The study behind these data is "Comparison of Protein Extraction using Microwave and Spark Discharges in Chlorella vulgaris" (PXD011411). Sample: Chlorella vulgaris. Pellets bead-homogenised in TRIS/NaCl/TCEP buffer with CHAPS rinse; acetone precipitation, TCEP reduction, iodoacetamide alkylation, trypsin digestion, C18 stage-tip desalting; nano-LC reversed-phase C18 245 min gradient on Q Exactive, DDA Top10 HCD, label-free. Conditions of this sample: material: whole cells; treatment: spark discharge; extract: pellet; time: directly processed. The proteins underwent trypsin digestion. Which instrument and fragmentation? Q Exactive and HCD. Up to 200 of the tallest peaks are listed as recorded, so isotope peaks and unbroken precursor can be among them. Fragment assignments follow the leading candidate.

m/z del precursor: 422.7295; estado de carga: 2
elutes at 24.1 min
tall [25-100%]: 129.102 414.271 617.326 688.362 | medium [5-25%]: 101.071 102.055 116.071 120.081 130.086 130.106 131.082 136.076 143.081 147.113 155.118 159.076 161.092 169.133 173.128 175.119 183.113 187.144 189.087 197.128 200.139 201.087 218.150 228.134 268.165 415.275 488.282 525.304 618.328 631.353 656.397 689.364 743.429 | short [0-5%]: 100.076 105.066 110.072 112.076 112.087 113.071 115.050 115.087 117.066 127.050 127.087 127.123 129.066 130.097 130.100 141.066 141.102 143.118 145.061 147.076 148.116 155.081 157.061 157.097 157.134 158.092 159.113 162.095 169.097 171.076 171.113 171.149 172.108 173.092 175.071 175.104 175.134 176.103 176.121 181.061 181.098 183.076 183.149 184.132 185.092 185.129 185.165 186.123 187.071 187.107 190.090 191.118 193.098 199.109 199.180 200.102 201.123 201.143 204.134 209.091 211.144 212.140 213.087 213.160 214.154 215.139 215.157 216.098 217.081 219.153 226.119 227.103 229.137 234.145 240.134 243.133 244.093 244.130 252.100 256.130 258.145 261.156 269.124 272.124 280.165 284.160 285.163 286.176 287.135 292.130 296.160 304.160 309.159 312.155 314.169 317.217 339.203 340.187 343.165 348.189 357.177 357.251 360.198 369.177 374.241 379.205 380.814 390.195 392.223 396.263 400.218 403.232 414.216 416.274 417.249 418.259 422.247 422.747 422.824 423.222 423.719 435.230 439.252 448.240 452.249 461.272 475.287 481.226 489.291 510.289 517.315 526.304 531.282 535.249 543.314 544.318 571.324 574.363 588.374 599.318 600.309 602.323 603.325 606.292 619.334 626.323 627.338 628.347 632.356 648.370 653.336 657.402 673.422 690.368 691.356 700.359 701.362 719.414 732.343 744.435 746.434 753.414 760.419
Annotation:
* 175.119 = y1
* 304.160 = y2
* 417.249 = y3
* 488.282 = y4
* 617.326 = y5
* 688.362 = y6
* 157.097 = b1
* 228.134 = b2
* 357.177 = b3
* 158.092 = y1-NH3
* 287.135 = y2-NH3
* 400.218 = y3-NH3
* 599.318 = y5-H2O
* 129.102 = a1
* 200.139 = a2
* 414.216 = p-NH3++
* 272.124 = internal-AEA
* 296.160 = internal-EAI-H2O
* 314.169 = internal-EAI
* 102.055 = Imm-E
* 112.087 = Imm-R-NH3
* 176.121 = y1 isotope
* 201.143 = a2 isotope
* 229.137 = b2 isotope
* 618.328 = y5 isotope
* 619.334 = y5 2nd isotope
* 689.364 = y6 isotope
* 690.368 = y6 2nd isotope
Top hit: (+57.02)-VAEAIER [fairly high, 85%]
Mods: carbamidomethylation on the N-terminus; Calculated mass: 843.4450 Da; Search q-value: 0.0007; Observed mass: 843.444 Da; Order not fixed by the main ion series: none